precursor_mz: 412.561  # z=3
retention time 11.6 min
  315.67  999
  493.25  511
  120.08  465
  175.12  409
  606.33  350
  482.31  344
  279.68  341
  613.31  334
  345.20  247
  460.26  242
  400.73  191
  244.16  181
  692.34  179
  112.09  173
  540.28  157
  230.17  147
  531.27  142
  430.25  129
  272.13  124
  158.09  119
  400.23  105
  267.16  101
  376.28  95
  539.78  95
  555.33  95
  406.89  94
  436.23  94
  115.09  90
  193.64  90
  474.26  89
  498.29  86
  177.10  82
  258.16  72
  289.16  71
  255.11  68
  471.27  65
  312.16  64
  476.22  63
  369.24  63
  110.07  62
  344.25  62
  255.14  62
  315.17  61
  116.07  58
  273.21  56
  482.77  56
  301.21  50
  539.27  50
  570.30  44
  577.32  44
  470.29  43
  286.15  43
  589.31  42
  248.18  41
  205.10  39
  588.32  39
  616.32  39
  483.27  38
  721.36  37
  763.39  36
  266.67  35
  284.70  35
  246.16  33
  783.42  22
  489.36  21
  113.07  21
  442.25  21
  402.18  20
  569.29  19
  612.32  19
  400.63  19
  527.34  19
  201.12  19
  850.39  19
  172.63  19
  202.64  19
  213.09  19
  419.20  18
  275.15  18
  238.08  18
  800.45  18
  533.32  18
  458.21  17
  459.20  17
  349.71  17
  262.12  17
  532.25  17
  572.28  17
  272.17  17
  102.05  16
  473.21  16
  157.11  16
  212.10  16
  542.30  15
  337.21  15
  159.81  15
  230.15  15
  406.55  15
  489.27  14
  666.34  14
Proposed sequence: [+229.1629]-REDIGFNR
Match confidence: secure
Modifications: a TMT 6/10/11-plex tag on the N-terminus | Calculated monoisotopic mass: 1234.6621 Da | Intensity explained: 52% | Bond coverage: 7 of 7 | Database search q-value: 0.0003 | Precursor neutral mass: 1234.661 Da | Order taken from the database: none
Peak identities:
  175.12 y1
  289.16 y2
  436.23 y3
  493.25 y4
  606.33 y5
  721.36 y6
  193.64 b1^2+
  258.16 b2^2+
  315.67 b3^2+
  800.45 b5
  400.73 b5^2+
  474.26 b6^2+
  157.11 y1-H2O
  158.09 y1-NH3
  272.13 y2-NH3
  419.20 y3-NH3
  476.22 y4-NH3
  589.31 y5-NH3
  498.29 b2-NH3
  613.31 b3-NH3
  783.42 b5-NH3
  406.89 precursor-NH3^3+
  177.10 internal-GF-CO
  205.10 internal-GF
  262.12 internal-FN
  102.05 immonium E
  112.09 immonium R-NH3
  120.08 immonium F
  230.17 cleaved tag

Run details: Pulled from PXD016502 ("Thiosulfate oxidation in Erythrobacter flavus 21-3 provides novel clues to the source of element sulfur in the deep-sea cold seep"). In terms of species, the sample is from Qipengyuania flava. Recorded for this sample: strain: 21-3; genome: CP032228; material: cells; genotype: wild type; medium: 2216E marine broth in artificial seawater. The proteins had been digested by trypsin. How were the spectra acquired? On Q Exactive Plus, using HCD.